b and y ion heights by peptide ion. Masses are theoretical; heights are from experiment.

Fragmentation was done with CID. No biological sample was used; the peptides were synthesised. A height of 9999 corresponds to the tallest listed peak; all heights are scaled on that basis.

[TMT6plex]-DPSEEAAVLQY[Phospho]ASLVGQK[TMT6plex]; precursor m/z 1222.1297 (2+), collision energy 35
[345.197:1000] b1
[376.276:1500] y1
[504.334:500] y2
[529.282:500] b3
[561.356:6000] y3
[658.325:1800] b4
[660.424:3501] y4
[757.913:200] y11++
[773.508:1300] y5
[787.367:3300] b5
[828.950:800] y13++
[858.404:3300] b6
[860.540:3200] y6
[893.471:200] y14++
[929.441:6000] b7
[931.577:2600] y7
[957.992:100] y15++
[1001.508:600] y16++
[1028.510:9999] b8
[1050.035:800] y17++
[1141.594:4399] b9
[1174.607:3701] y8
[1269.652:2400] b10
[1302.666:300] y9
[1415.750:7699] y10
[1512.682:1800] b11
[1514.818:2600] y11
[1583.719:1600] b12
[1585.855:2300] y12
[1656.892:1899] y13
[1670.751:200] b13
[1783.835:800] b14
[1785.935:700] y14
[1882.904:3300] b15
[1914.978:300] y15
[1939.925:400] b16

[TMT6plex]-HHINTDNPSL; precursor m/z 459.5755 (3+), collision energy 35
[132.102:100] y1
[252.648:100] b2++
[309.190:400] b3++
[316.187:800] y3
[366.211:100] b4++
[474.248:400] b6++
[504.288:200] b2
[531.270:3501] b7++
[579.796:200] b8++
[623.312:9999] b9++

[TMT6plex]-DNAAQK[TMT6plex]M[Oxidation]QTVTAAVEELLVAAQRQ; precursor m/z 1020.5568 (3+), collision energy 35
[345.197:1428] b1
[431.236:1428] y3
[502.273:3571] y4
[530.277:1428] b3
[543.819:1428] b6++
[573.310:6430] y5
[601.314:714] b4
[672.379:5712] y6
[681.366:1428] b8++
[729.373:714] b5
[731.890:2142] b9++
[749.915:2142] y14++
[781.424:2856] b10++
[785.463:5712] y7
[831.948:3571] b11++
[867.466:5000] b12++
[898.547:4284] y8
[902.985:9999] b13++
[952.519:3571] b14++
[987.520:1428] y18++
[1027.589:2856] y9
[1081.562:8568] b16++
[1138.104:8568] b17++
[1156.632:7143] y10
[1166.149:714] y19++
[1194.646:7856] b18++
[1230.178:714] y20++
[1233.666:714] b7
[1244.180:7143] b19++
[1255.700:4284] y11
[1265.697:714] y21++
[1279.699:4284] b20++
[1315.217:714] b21++
[1326.738:7143] y12
[1358.237:2142] y23++
[1397.775:2856] y13
[1498.822:5000] y14
[1597.891:1428] y15

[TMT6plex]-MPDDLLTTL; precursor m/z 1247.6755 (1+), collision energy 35
[361.211:700] b1
[573.290:3200] b3
[688.317:9999] b4
[801.401:3999] b5
[887.472:1500] y8
[914.485:6401] b6
[1015.533:3200] b7
[1116.581:2500] b8

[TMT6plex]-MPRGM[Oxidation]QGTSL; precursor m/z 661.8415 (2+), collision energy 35
[219.134:425] y2
[320.182:355] y3
[361.211:213] b1
[377.203:1844] y4
[409.714:213] b5++
[433.213:142] y8++
[458.263:496] b2
[473.744:1064] b6++
[481.740:213] y9++
[502.254:993] b7++
[505.262:496] y5
[552.778:2481] b8++
[596.294:6948] b9++
[614.365:2553] b3
[652.297:9999] y6
[671.386:213] b4
[818.421:355] b5
[865.420:355] y8
[946.480:4751] b6
[962.472:284] y9
[1003.501:355] b7
[1104.549:709] b8

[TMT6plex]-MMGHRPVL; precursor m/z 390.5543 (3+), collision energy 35
[132.102:600] y1
[231.170:200] y2
[311.195:1800] y5++
[328.223:800] y3
[339.706:500] y6++
[343.669:1200] b4++
[361.211:900] b1
[421.720:2199] b5++
[470.246:700] b6++
[484.324:1999] y4
[492.251:400] b2
[519.781:9999] b7++
[549.273:1500] b3
[621.383:400] y5
[678.405:400] y6

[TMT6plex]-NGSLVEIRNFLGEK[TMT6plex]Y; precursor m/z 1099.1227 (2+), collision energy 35
[344.213:500] b1
[401.235:400] b2
[488.267:1600] b3
[539.339:2099] y2
[550.303:100] y7++
[601.351:1800] b4
[606.849:300] b9++
[628.353:100] y8++
[668.382:600] y3
[680.383:300] b10++
[684.896:2199] y9++
[700.419:2300] b5
[725.403:2400] y4
[736.925:400] b11++
[749.417:800] y10++
[765.435:900] b12++
[798.951:500] y11++
[829.462:5800] b6
[829.957:2800] b13++
[838.487:1300] y5
[855.493:700] y12++
[899.009:600] y13++
[927.520:1700] y14++
[942.546:1999] b7
[985.556:2600] y6
[1008.586:9999] b14++
[1212.690:1000] b9
[1255.700:1400] y8
[1359.758:500] b10
[1368.784:5097] y9
[1472.842:1200] b11
[1497.826:1700] y10
[1529.864:700] b12
[1596.895:800] y11
[1658.906:2199] b13
[1709.979:300] y12
[1797.011:200] y13
[1854.032:400] y14

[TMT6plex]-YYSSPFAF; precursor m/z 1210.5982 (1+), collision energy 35
[393.234:900] b1
[481.245:300] y4
[556.297:1999] b2
[568.277:100] y5
[643.329:2099] b3
[730.361:6298] b4
[818.372:100] y7
[827.414:100] b5
[974.482:3899] b6
[1045.519:9999] b7

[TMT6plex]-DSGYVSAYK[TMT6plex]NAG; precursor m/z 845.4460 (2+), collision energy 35
[345.197:1899] b1
[432.229:1000] b2
[489.251:1200] b3
[519.793:100] y8++
[601.324:400] y9++
[618.377:2500] y4
[652.314:5297] b4
[715.390:7699] b9++
[751.382:3899] b5
[772.411:9999] b10++
[781.441:2500] y5
[807.930:8300] b11++
[838.414:600] b6
[852.478:900] y6
[909.452:2099] b7
[939.510:5800] y7
[1038.578:2700] y8
[1072.515:1300] b8
[1201.641:800] y9
[1258.663:1200] y10
[1345.695:2300] y11

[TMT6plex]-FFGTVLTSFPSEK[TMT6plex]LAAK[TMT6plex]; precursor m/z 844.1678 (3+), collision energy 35
[376.276:1482] y1
[377.239:2221] b1
[447.313:1482] y2
[494.850:2715] y5++
[524.307:1605] b2
[559.371:617] y6++
[581.328:864] b3
[602.887:123] y7++
[631.434:1975] y4
[651.413:9999] y8++
[682.376:2221] b4
[724.948:1357] y9++
[768.464:3086] y10++
[781.445:4196] b5
[818.987:1728] y11++
[894.529:2469] b6
[925.064:1235] y13++
[950.535:1728] b13++
[975.587:617] y14++
[988.692:741] y5
[995.576:1728] b7
[1004.098:1975] y15++
[1007.077:1728] b14++
[1042.595:1235] b15++
[1078.114:8886] b16++
[1082.608:864] b8
[1117.734:247] y6
[1204.767:741] y7
[1229.677:617] b9
[1301.819:3828] y8
[1448.888:494] y9
[1535.920:494] y10
[1542.804:494] b12
[1636.967:617] y11
[1750.052:247] y12

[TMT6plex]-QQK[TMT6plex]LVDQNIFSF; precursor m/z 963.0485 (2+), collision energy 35
[358.229:300] b1
[400.187:100] y3
[486.287:500] b2
[585.866:5097] b6++
[627.314:300] y5
[649.895:1000] b7++
[706.917:9999] b8++
[720.408:200] y10++
[755.372:500] y6
[763.459:9999] b9++
[784.438:100] y11++
[836.993:6899] b10++
[843.545:800] b3
[870.399:400] y7
[880.509:4499] b11++
[1055.698:1300] b5
[1170.725:2600] b6
[1298.783:500] b7
[1412.826:200] b8
[1439.810:100] y10
[1525.910:200] b9

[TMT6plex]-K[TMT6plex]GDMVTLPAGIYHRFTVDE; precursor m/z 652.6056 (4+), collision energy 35
[263.087:750] y2
[380.242:2749] b3++
[445.762:500] b4++
[452.220:750] y7++
[463.203:250] y4
[495.296:750] b5++
[533.751:1500] y8++
[540.279:250] y14+++
[545.820:1750] b6++
[573.302:500] y15+++
[587.428:3000] b1
[590.293:500] y9++
[602.362:8500] b7++
[610.272:750] y5
[614.683:1000] b13+++
[616.982:1500] y16+++
[618.804:500] y10++
[644.450:500] b2
[666.717:1999] b14+++
[686.407:1500] b9++
[702.849:1500] y12++
[714.918:9999] b10++
[715.740:4499] b15+++
[749.422:2749] b16+++
[759.477:500] b3
[766.373:1750] y6
[771.460:5000] b11++
[782.445:5000] b17+++
[820.787:3750] b18+++
[852.992:1750] b12++
[903.432:2500] y7
[921.521:250] b13++
[924.969:1000] y16++
[1066.495:1500] y8
[1203.717:500] b7
[1236.601:250] y10
[1404.691:250] y12

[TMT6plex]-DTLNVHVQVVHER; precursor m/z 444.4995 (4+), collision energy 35
[175.119:1899] y1
[221.114:1400] y3++
[270.648:400] y4++
[304.162:1400] y2
[335.186:2500] y8+++
[345.197:1400] b1
[368.209:1200] y9+++
[384.212:400] y6++
[406.223:1999] y10+++
[433.746:3999] y7++
[446.245:100] b2
[455.253:1400] b6++
[477.600:700] y12+++
[491.279:1000] b11+++
[502.275:3701] y8++
[504.787:1000] b7++
[534.293:1500] b12+++
[540.289:2099] y4
[551.809:1700] y9++
[559.329:1600] b3
[568.817:7997] b8++
[608.831:3100] y10++
[618.351:9999] b9++
[639.357:1000] y5
[665.373:200] y11++
[667.885:1800] b10++
[673.372:2700] b4
[715.897:100] y12++
[767.416:900] y6
[772.440:1400] b5
[866.484:400] y7

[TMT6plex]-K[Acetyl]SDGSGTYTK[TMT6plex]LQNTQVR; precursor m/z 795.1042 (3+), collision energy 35
[400.276:1000] b1
[402.246:200] y3
[487.308:400] b2
[503.294:500] y4
[584.788:200] b9++
[602.335:5097] b3
[608.372:500] y8++
[617.337:700] y5
[659.356:600] b4
[740.428:700] y10++
[745.395:1100] y6
[746.388:600] b5
[763.417:2500] b10++
[803.410:200] b6
[819.959:1200] b11++
[858.479:900] y7
[862.978:500] y13++
[883.988:1400] b12++
[891.489:9999] y14++
[904.457:400] b7
[941.010:800] b13++
[949.003:900] y15++
[991.533:700] b14++
[992.518:2800] y16++
[1055.563:1800] b15++
[1067.521:400] b8
[1105.097:3100] b16++
[1168.568:100] b9
[1215.737:300] y8
[1316.785:200] y9